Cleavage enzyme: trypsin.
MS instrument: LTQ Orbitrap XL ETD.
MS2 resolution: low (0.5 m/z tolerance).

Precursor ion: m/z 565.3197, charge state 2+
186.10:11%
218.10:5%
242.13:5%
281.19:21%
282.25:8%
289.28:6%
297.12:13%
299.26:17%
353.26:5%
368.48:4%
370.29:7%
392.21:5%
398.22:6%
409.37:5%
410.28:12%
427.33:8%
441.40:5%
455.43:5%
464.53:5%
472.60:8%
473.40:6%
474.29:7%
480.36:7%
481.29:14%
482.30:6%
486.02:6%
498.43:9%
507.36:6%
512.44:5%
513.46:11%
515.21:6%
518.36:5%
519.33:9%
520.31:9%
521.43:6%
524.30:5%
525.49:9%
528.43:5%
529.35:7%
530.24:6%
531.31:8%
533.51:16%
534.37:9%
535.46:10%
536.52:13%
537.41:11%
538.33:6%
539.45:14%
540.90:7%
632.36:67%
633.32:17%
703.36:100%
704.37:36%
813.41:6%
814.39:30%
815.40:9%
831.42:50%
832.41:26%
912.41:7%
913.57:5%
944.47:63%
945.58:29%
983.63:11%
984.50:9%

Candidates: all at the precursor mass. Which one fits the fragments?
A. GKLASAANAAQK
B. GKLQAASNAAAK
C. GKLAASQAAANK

Answer: B
Counting the matched b and y ions gives 10 for A, 16 for B and 11 for C.

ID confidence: secure, 99%
Peak labels: {"703.36": "y(8)+", "632.36": "y(7)+", "944.47": "y(10)+", "831.42": "y(9)+", "704.37": "y(8)+ isotope", "814.39": "y(9)-NH3+", "945.58": "y(10)+ isotope", "832.41": "y(9)+ isotope", "281.19": "b(3)-H2O+", "633.32": "y(7)+ isotope", "299.26": "b(3)+", "481.29": "b(5)-NH3+", "410.28": "b(4)-NH3+", "983.63": "b(11)+", "186.10": "b(2)+", "815.40": "y(9)-NH3+ isotope", "498.43": "b(5)+", "984.50": "b(11)+ isotope", "427.33": "b(4)+", "474.29": "y(5)+", "912.41": "b(10)+", "480.36": "b(5)-H2O+", "289.28": "y(3)+", "482.30": "b(5)-NH3+ isotope", "913.57": "b(10)+ isotope", "218.10": "y(2)+", "409.37": "b(4)-H2O+"}